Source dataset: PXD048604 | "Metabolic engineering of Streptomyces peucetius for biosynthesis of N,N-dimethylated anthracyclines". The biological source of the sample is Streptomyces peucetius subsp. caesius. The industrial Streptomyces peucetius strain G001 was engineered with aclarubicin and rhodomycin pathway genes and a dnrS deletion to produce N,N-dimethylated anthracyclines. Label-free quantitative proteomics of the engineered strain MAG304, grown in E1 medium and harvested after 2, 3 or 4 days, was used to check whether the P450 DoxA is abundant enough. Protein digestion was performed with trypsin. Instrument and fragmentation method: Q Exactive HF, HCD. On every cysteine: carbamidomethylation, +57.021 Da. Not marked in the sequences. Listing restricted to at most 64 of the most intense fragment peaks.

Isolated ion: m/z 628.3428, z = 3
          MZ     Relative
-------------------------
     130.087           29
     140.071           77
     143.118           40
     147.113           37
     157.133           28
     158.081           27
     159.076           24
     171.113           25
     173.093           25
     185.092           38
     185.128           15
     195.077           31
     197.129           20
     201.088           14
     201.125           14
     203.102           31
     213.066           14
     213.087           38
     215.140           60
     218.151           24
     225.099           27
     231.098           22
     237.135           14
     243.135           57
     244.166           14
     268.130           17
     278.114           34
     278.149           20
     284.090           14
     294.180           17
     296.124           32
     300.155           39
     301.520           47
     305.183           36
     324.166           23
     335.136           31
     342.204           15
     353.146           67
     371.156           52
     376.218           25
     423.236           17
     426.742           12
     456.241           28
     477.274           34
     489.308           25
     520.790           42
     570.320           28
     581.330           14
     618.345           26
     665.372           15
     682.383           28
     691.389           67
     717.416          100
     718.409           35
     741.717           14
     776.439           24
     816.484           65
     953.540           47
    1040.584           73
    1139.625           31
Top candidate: ETTGIEIVSHVVELASAK (secure, 99%)
Precursor error: +1.0 ppm
Bond coverage: 14 of 17
Residues the ladder does not order: E1-T2, G4-I5, E6-I7
Annotated peaks: y1-17 = 130.087, int GI-28 = 143.118, y1 = 147.113, int LA-28 = 157.133, int TG = 159.076, int GI = 171.113, int LA = 185.128, y2-17 = 201.125, a2 = 203.102, b2-18 = 213.087, int IE-28 = 215.140, y2 = 218.151, int SH = 225.099, b2 = 231.098, int HV = 237.135, int IE = 243.135, int GIE = 300.155, y3 = 305.183, int VSH = 324.166, int EIV = 342.204, b4-18 = 371.156, y4 = 376.218, int VSHV = 423.236, y9^2 = 477.274, y5 = 489.308, y10^2 = 520.790, y11^2 = 570.320, y6 = 618.345, y13-18^2 = 682.383, y13^2 = 691.389, y7 = 717.416, y15^2 = 776.439, y8 = 816.484, y9 = 953.540, y10 = 1040.584